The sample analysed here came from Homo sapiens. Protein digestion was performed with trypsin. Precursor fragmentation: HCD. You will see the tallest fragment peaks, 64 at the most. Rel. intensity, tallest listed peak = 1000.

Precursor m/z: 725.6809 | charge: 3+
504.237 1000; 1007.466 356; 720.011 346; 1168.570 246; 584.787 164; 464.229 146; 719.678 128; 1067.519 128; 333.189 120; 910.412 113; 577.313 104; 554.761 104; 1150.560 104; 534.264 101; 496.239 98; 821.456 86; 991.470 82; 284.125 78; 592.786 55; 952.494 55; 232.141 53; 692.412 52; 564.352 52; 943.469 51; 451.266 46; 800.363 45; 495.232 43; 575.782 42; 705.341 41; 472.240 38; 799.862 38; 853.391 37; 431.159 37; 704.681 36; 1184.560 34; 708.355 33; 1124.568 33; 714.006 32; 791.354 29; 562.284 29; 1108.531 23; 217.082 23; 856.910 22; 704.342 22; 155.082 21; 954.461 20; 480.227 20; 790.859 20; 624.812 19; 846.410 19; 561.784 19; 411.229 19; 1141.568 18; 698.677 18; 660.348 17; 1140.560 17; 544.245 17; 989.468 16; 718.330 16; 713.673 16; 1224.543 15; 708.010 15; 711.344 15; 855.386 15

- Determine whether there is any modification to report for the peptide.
  Yes. The peptide carries the following: oxidation on M14.

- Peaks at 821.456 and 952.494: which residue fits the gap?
  The gap equals 131.038 and corresponds to methionine (M), which has a residue mass of 131.040.

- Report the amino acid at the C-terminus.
  R = arginine.

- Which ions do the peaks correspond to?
  y2 (232.141); y3 (333.189); y4 (464.229); y5 (577.313); y7 (853.391); y8 (910.412); y9 (1007.466); y9²⁺ (504.237); y10²⁺ (554.761); b4 (451.266); b5 (564.352); b6 (692.412); b7 (821.456); b7²⁺ (411.229); b8 (952.494); b9 (1067.519); b9²⁺ (534.264); b10 (1168.570); b10²⁺ (584.787); b14²⁺ (799.862); y6-CH4SO (660.348); y8-CH4SO (846.410); y9-CH4SO (943.469); y9-CH4SO²⁺ (472.240); y9-H2O²⁺ (495.232); b10-H2O (1150.560); b10-H2O²⁺ (575.782); b14-H2O²⁺ (790.859); b14-NH3²⁺ (791.354); parent-H2O³⁺ (719.678); parent-NH3³⁺ (720.011); int PG (155.082); int DT (217.082); int PGE (284.125); int PGEM[Oxidation] (431.159); int PGEM[Oxidation]L (544.245); b14²⁺ isotope (800.363)

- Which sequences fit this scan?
  ISIHIQEMDTPGEM[Oxidation]LMTGR
Match confidence: 0.99

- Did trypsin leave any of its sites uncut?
  Zero.

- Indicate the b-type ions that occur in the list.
  b4, b5, b6, b7, b8, b9, b10 and b14.